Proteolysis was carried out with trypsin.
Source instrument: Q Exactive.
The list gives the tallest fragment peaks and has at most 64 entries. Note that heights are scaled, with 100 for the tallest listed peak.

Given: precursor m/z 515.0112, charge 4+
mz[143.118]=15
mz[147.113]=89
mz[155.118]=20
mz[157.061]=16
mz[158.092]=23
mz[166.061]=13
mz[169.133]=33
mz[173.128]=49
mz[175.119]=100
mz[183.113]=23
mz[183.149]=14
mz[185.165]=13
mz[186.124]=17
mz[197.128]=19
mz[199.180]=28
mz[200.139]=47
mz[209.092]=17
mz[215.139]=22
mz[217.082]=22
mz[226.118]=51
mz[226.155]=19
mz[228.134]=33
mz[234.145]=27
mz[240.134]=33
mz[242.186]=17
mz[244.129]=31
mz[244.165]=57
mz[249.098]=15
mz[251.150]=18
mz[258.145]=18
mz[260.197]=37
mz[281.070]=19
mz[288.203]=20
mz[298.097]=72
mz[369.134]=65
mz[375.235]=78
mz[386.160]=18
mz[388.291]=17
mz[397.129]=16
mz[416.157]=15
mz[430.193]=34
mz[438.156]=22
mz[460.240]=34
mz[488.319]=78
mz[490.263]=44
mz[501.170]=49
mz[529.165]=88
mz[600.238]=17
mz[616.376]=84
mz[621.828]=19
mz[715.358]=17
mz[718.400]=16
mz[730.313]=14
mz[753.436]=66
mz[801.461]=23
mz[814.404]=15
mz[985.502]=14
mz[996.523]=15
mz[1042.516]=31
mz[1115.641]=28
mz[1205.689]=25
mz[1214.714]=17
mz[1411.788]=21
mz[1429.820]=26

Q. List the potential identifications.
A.
1. C(+57.02)HAC(+57.02)VGGTVVREDIDKLK (confidence 99%)

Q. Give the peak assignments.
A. [(147.113, "y1"), (240.134, "int. GTV-H2O"), (242.186, "y2-H2O"), (258.145, "int. GTV"), (260.197, "y2"), (298.097, "b2"), (369.134, "b3"), (388.291, "y3"), (501.170, "a4"), (529.165, "b4"), (1115.641, "y9"), (1214.714, "y10"), (1411.788, "y13-H2O")]

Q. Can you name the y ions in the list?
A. y1, y2, y3, y9 and y10.

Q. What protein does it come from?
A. RNA helicase (PF3D7_1468700, Q8IKF0), residues 122 to 139.